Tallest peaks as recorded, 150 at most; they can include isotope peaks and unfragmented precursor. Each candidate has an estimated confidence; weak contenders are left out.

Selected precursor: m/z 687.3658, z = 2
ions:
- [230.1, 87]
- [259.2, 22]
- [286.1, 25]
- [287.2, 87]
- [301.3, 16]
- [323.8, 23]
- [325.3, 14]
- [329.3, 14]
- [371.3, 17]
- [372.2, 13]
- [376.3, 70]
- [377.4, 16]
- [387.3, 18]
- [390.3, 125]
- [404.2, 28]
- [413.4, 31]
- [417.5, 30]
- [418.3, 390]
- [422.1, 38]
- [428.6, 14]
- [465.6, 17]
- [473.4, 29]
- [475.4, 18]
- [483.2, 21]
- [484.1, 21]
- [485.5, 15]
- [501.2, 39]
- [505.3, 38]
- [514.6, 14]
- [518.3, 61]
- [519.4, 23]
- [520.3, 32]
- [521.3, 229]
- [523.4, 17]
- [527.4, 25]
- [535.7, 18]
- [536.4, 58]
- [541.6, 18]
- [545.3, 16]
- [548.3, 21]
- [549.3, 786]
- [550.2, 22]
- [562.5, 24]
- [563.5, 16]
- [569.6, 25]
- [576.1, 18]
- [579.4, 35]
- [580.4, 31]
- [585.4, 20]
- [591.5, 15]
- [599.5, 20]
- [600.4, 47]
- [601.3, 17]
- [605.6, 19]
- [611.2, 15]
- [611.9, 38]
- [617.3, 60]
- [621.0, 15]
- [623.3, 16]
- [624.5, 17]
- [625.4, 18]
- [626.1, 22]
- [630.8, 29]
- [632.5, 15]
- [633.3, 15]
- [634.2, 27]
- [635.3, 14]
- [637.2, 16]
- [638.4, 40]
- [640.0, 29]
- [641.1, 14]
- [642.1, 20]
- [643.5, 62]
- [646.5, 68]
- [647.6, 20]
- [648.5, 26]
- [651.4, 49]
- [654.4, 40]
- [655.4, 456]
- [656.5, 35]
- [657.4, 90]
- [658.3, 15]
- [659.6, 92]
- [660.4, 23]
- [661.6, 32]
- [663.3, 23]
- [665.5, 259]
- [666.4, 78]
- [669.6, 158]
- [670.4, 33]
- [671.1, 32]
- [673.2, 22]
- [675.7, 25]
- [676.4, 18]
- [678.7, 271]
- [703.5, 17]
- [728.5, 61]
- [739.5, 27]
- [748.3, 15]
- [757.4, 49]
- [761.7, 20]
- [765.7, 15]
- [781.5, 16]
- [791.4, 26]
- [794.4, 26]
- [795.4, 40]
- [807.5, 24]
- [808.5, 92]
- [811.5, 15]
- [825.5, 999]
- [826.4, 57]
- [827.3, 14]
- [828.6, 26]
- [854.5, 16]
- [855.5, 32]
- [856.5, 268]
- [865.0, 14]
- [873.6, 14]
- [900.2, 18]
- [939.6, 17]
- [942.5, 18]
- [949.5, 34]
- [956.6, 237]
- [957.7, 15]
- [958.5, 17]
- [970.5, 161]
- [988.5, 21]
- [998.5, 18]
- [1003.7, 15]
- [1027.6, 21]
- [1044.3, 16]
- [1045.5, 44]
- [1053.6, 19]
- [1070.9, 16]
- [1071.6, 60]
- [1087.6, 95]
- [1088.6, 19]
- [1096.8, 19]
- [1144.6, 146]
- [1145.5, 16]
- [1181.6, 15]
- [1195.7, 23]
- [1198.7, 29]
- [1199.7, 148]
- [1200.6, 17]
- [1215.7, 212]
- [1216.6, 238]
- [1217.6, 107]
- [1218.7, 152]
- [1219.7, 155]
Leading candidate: [TMT6plex]-GMMPPLNTQR
Confidence: very strong
Runners-up: nothing close
Modified residues: a TMT 6/10/11-plex tag on the N-terminus; Calculated mass: 1372.7158 Da; Share of listed intensity explained: 47%; Cleavages seen: 8 of 9; Protein match: Isoform RSRFC4 of Myocyte-specific enhancer factor 2A (MEF2A, Q02078-3); Measured neutral mass: 1372.717 Da; Order not fixed by the main ion series: P5-L6
Peak assignments:
y7	825.5
b3	549.3
b2	418.3
precursor-H2O++	678.7
b6	856.5
y8	956.6
a3	521.3
b7	970.5
b9	1199.7
a2	390.3
y9	1087.6
y7-NH3	808.5
b1	287.2
b4	646.5
y6	728.5
y4	518.3
b8	1071.6
y7 M+1	826.4
y7-H2O	807.5
y4 M+1	519.4
a1	259.2
b3 M+1	550.2
b4 M+1	647.6
y9 M+1	1088.6
b9 M+1	1200.6
y8 M+1	957.7

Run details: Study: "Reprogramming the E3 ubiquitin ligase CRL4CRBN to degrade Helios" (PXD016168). The sample originates from Homo sapiens. Sample conditions: run type: fraction series; strain: Jurkat; material: cells; health: T-cell acute lymphoblastic leukemia cell line; time: 4 hours; tmt channels: vehicle (DMSO) x3, ALV1 1 µM, ALV2 1 µM; fraction: 22. The enzyme used for digestion was trypsin. Instrument = Orbitrap Fusion Lumos; fragmentation = CID. Fragment m/z values are accurate only to about 0.5.